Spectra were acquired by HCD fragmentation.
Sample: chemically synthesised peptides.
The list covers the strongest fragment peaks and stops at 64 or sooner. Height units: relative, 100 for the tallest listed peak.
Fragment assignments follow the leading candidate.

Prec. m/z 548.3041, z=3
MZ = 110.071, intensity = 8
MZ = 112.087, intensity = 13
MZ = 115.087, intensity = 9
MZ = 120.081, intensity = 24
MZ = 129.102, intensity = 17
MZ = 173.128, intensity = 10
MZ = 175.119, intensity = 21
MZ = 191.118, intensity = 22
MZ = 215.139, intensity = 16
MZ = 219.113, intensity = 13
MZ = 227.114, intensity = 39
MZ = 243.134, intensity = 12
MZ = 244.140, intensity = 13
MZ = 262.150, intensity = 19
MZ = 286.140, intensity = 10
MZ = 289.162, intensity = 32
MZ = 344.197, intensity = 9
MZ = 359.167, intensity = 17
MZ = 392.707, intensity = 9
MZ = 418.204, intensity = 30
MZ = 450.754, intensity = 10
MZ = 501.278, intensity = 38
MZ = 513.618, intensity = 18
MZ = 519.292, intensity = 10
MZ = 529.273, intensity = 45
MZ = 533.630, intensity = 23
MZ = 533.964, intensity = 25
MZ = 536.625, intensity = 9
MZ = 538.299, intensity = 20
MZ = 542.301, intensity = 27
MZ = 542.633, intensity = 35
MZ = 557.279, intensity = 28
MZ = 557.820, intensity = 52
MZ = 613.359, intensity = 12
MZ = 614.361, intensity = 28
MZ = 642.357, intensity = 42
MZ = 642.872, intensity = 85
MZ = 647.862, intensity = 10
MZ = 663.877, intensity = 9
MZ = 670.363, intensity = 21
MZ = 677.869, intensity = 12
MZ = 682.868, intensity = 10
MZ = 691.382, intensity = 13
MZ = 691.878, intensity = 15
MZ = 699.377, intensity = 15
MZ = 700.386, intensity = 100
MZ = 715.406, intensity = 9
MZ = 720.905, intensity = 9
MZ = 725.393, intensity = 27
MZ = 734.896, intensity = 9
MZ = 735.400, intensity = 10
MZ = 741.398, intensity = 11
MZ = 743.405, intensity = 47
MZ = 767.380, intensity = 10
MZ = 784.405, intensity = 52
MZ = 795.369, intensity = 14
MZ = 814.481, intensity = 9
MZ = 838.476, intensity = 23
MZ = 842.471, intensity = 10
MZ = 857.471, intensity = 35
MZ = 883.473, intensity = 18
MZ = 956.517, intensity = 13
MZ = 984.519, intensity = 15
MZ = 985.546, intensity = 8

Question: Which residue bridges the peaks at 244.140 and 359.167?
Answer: Gap 115.027: aspartate (D), residue mass 115.027.

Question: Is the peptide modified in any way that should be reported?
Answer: Modifications to report: none.

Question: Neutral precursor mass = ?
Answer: Subtract 1.00728 from the m/z and multiply the result by 3: 1641.890 Da.

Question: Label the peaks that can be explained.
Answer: y1+ +R (175.119), y3+ +GG (289.162), y4+ +E (418.204), y6++ +LR (344.197), y8++ +VN (450.754), y9++ +T (501.278), y10++ +L (557.820), y11++ +L (614.361), y12++ +G (642.872), y13++ +D (700.386), y14+++ +R (519.292), b2+ +SR (244.140), b3+ +D (359.167), b5+ +GL (529.273), b6+ +L (642.357), b7+ +T (743.405), b8+ +V (842.471), b9+ +N (956.517), b11++ +LR (613.359), b12++ +E (677.869), b14++ +GG (734.896), y5-NH3+ (557.279), y6-NH3+ (670.363), y7-NH3+ (784.405), y7-NH3++ (392.707), y8-NH3+ (883.473), y9-NH3+ (984.519), y13-H2O++ (691.382), y13-NH3++ (691.878), b2-NH3+ (227.114), b7-H2O+ (725.393), a7+ (715.406), a8+ (814.481), precursor-H2O+++ (542.301), precursor-NH3+++ (542.633), int. LT (215.139), int. DGL (286.140), Imm-R-NH3 (112.087), b14++ isotope (735.400)

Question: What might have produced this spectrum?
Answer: SRDGLLTVNLREGGR
Estimated probability: 99%
Not ruled out: nothing close